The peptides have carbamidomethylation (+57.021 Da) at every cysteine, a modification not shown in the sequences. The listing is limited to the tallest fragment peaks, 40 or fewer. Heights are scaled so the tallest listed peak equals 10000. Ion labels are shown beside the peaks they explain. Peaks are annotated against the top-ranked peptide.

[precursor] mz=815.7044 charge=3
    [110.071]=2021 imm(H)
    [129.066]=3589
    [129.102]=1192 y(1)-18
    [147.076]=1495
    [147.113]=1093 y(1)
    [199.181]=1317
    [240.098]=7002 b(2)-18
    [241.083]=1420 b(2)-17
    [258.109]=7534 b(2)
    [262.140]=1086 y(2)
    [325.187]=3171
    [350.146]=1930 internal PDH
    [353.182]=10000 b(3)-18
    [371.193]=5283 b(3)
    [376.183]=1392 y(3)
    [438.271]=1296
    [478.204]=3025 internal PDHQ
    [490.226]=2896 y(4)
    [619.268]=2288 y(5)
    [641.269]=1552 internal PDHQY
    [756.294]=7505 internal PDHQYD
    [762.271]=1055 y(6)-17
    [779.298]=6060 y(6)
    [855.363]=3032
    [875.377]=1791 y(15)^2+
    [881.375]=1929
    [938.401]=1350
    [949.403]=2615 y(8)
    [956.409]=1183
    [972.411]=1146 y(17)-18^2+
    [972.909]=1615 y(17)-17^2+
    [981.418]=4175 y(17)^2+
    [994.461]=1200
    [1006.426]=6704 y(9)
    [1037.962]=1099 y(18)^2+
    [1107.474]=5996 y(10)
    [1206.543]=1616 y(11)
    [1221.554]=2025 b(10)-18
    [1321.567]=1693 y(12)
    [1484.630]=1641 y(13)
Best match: EQLIPDHQYDVTGGLCENNDK - 0.99
Molecular formula: C102H157N29O39S; Calculated mass: 2444.0914 Da; Matched intensity: 83%; Source protein: Diaminopimelate decarboxylase (lysA, A0A857DGJ6); Position in protein: 326-346; Precursor neutral mass: 2444.091 Da; Residues whose order the peaks leave open: E1-Q2, P5-D6, H7-Q8, G14-L15

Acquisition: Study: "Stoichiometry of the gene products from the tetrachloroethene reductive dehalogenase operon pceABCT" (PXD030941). Species of origin: Dehalobacter restrictus. Digestion enzyme: trypsin. MS/MS on Orbitrap Exploris 480, fragmentation by HCD.